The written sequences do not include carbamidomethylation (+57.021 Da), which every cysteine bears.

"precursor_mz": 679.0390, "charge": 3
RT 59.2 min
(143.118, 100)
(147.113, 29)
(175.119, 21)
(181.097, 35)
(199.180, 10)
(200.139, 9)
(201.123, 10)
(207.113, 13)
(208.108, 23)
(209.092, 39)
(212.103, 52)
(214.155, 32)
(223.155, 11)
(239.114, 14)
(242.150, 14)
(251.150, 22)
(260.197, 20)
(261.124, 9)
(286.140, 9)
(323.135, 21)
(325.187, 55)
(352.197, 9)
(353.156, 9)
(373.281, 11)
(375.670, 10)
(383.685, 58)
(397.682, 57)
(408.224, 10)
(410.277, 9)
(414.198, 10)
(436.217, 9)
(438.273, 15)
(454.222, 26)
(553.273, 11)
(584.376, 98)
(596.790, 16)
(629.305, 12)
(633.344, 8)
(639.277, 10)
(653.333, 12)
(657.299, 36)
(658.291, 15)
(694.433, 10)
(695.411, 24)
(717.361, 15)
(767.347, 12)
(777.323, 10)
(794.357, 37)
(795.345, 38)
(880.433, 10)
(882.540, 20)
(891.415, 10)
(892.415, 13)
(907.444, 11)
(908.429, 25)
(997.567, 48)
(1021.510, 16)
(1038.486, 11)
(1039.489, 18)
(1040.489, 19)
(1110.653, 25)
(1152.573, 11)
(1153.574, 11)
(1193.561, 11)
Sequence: QPFSNTHLIN[Deamidated]GIQPNLLK
Certainty: 90%
Mods: deamidation on N10 | Elemental formula: C92H147N25O27 | Calculated mass: 2034.0898 Da | Explained intensity: 63% | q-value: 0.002 | Protein's organism: Escherichia coli | Order taken from the database: Q1-L8, G11-Q13, P14-N15
Peak assignments: 147.113 (y1 +K) | 260.197 (y2 +L) | 373.281 (y3 +L) | 584.376 (y5 +PN) | 882.540 (y8 +GIQ) | 997.567 (y9 +N[Deamidated]) | 1110.653 (y10 +I) | 695.411 (y6-17) | 208.108 (b2-18) | 209.092 (b2-17) | 657.299 (b6-18) | 794.357 (b7-18) | 795.345 (b7-17) | 397.682 (b7-18^2) | 907.444 (b8-18) | 908.429 (b8-17) | 454.222 (b8-18^2) | 1021.510 (b9-17) | 1193.561 (b11-17) | 596.790 (b11-18^2) | 653.333 (b12-18^2) | 717.361 (b13-18^2) | 212.103 (int PN) | 214.155 (int IQ-28) | 223.155 (int HL-28) | 239.114 (int TH) | 242.150 (int IQ) | 251.150 (int HL) | 286.140 (int IN[Deamidated]G) | 325.187 (int PNL) | 352.197 (int THL) | 353.156 (int NTH) | 414.198 (int N[Deamidated]GIQ) | 438.273 (int PNLL)

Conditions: Biological source: Escherichia coli. The protease used was trypsin. These are HCD spectra acquired on Q Exactive.